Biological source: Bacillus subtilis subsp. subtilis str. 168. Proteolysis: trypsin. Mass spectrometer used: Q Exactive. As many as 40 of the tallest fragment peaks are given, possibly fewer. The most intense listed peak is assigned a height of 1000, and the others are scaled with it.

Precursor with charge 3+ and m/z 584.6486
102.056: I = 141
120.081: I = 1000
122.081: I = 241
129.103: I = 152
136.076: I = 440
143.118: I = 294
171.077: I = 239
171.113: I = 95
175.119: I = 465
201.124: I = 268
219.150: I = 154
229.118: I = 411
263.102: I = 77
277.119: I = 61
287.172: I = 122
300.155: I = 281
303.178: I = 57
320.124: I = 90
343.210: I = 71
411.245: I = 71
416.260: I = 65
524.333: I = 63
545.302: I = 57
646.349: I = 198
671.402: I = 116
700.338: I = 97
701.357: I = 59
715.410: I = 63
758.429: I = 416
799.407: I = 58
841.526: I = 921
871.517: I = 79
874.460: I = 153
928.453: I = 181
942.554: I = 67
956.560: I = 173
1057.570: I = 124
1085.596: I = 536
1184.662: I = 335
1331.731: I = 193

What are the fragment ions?
- imm E, 102.056
- imm F, 120.081
- imm Y, 136.076
- y1, 175.119
- y2, 303.178
- y3, 416.260
- y4, 545.302
- y5, 646.349
- b7, 715.410
- y7, 874.460

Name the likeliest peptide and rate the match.
- KSFAPALYDLTELQR 0.99

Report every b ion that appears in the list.
b7.